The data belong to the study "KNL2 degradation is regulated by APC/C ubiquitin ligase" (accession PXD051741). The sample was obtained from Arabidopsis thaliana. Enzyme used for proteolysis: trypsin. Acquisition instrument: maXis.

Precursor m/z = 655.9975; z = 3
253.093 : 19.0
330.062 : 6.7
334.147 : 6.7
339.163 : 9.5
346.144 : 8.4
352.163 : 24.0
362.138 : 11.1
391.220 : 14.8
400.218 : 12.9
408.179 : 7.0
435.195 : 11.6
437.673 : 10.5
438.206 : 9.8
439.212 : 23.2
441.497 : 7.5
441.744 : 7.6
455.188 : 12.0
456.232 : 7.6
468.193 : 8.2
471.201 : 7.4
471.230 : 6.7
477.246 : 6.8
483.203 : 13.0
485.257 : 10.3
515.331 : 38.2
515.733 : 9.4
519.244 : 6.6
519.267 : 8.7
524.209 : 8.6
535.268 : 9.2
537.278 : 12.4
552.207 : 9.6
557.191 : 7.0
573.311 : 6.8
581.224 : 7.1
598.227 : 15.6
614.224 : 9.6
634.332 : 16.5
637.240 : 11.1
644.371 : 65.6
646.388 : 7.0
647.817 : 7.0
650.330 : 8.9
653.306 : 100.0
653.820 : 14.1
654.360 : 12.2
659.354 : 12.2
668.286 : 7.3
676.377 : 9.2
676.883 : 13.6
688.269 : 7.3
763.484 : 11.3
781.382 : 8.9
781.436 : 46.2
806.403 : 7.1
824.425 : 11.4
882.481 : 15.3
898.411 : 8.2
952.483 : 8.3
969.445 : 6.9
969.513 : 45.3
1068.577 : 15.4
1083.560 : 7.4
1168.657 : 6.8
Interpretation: M[Oxidation]DVHDGKVVSTHEQVLR
Reliability: 0.98
Mods: oxidation on M1 | Formula: C82H136N26O28S | Monoisotopic mass: 1964.9738 Da | Share of listed intensity explained: 55% | Cleavages seen: 8 of 16 | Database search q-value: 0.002 | Protein: Keratin, type I cytoskeletal 14 (KRT14, P02533) | Residues: 453-469 | Precursor neutral mass: 1964.971 Da | Cleavage: one end was not made by the enzyme | Residues whose order the peaks leave open: M1-V3, H4-D5, G6-V8, Q14-R17
Fragment matches:
ion	m/z
int HD	253.093
a3	334.147
int DVH	352.163
b3	362.138
y6++	391.220
int DGKV	400.218
y7++	441.744
int STHE	455.188
y8++	485.257
y4	515.331
b5	614.224
y5	644.371
parent-NH3+++	650.330
b12-NH3++	653.306
y12++	676.883
y6	781.436
y7	882.481
b8	898.411
y8-NH3	952.483
y8	969.513
y9	1068.577